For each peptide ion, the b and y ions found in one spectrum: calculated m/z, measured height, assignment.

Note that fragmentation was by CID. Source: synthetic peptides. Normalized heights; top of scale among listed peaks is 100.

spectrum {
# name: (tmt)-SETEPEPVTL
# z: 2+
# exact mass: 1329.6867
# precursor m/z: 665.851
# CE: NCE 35
idx	Peak m/z	abundance (%)	annotation
1	233.150	22	y2
2	429.271	54	y4
3	547.292	4	b3
4	655.366	33	y6
5	676.335	49	b4
6	773.388	1	b5
7	784.409	3	y7
8	885.456	1	y8
9	902.430	100	b6
10	1014.499	1	y9
11	1098.552	64	b8
}

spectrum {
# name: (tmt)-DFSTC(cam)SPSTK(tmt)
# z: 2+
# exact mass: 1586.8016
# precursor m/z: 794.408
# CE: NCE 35
idx	Peak m/z	abundance (%)	annotation
1	345.197	44	b1
2	376.276	29	y1
3	477.323	15	y2
4	492.266	21	b2
5	548.779	2	y8 2+
6	564.355	11	y3
7	579.298	22	b3
8	622.313	2	y9 2+
9	661.408	100	y4
10	680.345	24	b4
11	748.440	62	y5
12	840.376	33	b5
13	908.471	34	y6
14	927.408	45	b6
15	1009.519	28	y7
16	1024.461	2	b7
17	1096.551	39	y8
18	1111.493	10	b8
19	1212.540	11	b9
20	1243.619	41	y9
}

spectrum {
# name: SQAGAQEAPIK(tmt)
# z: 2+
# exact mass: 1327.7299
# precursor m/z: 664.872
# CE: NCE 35
idx	Peak m/z	abundance (%)	annotation
1	216.098	2	b2
2	287.135	2	b3
3	344.156	1	b4
4	376.276	14	y1
5	415.194	6	b5
6	457.779	4	y6 2+
7	489.360	1	y2
8	543.252	8	b6
9	557.327	25	y9 2+
10	586.413	100	y3
11	621.356	3	y10 2+
12	657.450	32	y4
13	672.295	5	b7
14	743.332	35	b8
15	786.492	21	y5
16	914.551	15	y6
17	953.469	8	b10
18	985.588	2	y7
19	1042.609	6	y8
20	1113.646	3	y9
}

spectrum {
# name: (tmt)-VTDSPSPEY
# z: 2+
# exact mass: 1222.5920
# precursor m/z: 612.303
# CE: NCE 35
idx	Peak m/z	abundance (%)	annotation
1	182.081	3	y1
2	329.239	1	b1
3	408.177	69	y3
4	430.286	3	b2
5	495.209	2	y4
6	545.313	4	b3
7	592.261	17	y5
8	632.345	21	b4
9	679.293	2	y6
10	729.398	1	b5
11	794.320	1	y7
12	816.430	100	b6
13	895.368	1	y8
14	1042.525	16	b8
}

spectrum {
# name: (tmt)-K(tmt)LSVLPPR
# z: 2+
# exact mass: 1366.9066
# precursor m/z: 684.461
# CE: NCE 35
idx	Peak m/z	abundance (%)	annotation
1	272.172	3	y2
2	334.708	2	y6 2+
3	369.224	33	y3
4	443.810	17	b4 2+
5	482.309	11	y4
6	500.352	47	b5 2+
7	548.878	17	b6 2+
8	581.377	4	y5
9	587.428	26	b1
10	597.405	5	b7 2+
11	668.409	21	y6
12	700.512	9	b2
13	781.493	22	y7
14	787.544	10	b3
15	886.613	31	b4
16	999.697	100	b5
17	1096.749	3	b6
18	1193.802	4	b7
}

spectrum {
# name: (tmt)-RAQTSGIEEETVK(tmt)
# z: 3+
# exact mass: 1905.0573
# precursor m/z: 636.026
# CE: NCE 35
idx	Peak m/z	abundance (%)	annotation
1	193.639	1	b1 2+
2	288.700	1	y3 2+
3	343.711	2	b4 2+
4	376.276	80	y1
5	386.271	3	b1
6	387.227	3	b5 2+
7	415.738	13	b6 2+
8	417.742	2	y5 2+
9	457.308	4	b2
10	472.280	26	b7 2+
11	475.344	55	y2
12	482.263	2	y6 2+
13	536.801	83	b8 2+
14	567.316	1	y8 2+
15	576.392	72	y3
16	585.367	6	b3
17	601.322	80	b9 2+
18	661.356	3	y10 2+
19	665.844	100	b10 2+
20	686.415	3	b4
21	705.434	35	y4
22	716.367	71	b11 2+
23	725.385	1	y11 2+
24	765.902	26	b12 2+
25	773.447	5	b5
26	830.468	11	b6
27	834.477	34	y5
28	943.552	13	b7
29	963.520	14	y6
30	1072.595	9	b8
31	1076.604	2	y7
32	1133.625	3	y8
33	1201.637	5	b9
34	1330.680	2	b10
35	1431.728	1	b11
}

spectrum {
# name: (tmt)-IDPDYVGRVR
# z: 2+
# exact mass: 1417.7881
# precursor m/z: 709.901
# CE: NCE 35
idx	Peak m/z	abundance (%)	annotation
1	343.254	3	b1
2	375.224	1	y6 2+
3	458.281	100	b2
4	481.264	16	y8 2+
5	573.311	2	b8 2+
6	622.845	3	b9 2+
7	670.361	23	b4
8	749.442	23	y6
9	961.521	66	y8
10	1076.548	1	y9
11	1244.684	2	b9
}

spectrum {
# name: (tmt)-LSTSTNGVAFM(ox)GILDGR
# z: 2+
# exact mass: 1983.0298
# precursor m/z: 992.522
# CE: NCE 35
idx	Peak m/z	abundance (%)	annotation
1	833.457	50	b6
2	890.478	50	b7
3	924.461	25	y8
4	1060.584	25	b9
5	1151.588	50	y11
6	1207.652	25	b10
7	1641.790	25	y16
8	1752.904	100	b15
}